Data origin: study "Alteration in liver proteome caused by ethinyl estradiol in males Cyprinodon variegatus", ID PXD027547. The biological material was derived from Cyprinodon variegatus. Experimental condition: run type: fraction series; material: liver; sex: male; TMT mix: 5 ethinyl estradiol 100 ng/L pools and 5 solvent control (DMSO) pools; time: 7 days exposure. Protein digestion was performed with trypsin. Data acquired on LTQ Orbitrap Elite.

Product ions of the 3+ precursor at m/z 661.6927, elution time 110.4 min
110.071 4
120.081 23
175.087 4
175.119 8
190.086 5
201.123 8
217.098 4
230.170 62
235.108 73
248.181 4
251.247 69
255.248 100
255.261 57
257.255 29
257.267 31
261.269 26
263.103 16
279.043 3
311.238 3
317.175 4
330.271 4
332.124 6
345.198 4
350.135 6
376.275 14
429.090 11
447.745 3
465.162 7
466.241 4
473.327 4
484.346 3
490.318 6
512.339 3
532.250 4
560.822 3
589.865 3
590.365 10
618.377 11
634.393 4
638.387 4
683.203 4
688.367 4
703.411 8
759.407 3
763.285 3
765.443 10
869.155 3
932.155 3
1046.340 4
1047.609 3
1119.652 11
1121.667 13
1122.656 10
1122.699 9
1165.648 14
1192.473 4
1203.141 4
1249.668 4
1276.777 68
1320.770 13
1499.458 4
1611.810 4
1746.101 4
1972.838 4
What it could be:
1) DFSDLEPGK(+229.16)FQNK(+229.16), 99%
Modifications: a TMT 6/10/11-plex tag on K9 and a TMT 6/10/11-plex tag on K13
Elemental formula: C84[13C]8H141N19[15N]2O27
Calculated monoisotopic mass: 1982.0515 Da
Share of listed intensity explained: 39%
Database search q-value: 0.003
Protein's organism: Cyprinodon variegatus
Residues whose order the peaks leave open: D1-F2
Fragment annotation:
120.081,immonium F
230.170,tag ion
235.108,a(2)+
263.103,b(2)+
332.124,b(3)-H2O+
350.135,b(3)+
376.275,y(1)+
465.162,b(4)+
490.318,y(2)+
512.339,internal-PGK(+229.16)
590.365,y(6)++
618.377,y(3)+
703.411,y(8)++
765.443,y(4)+
1122.699,y(5)+
1276.777,y(7)+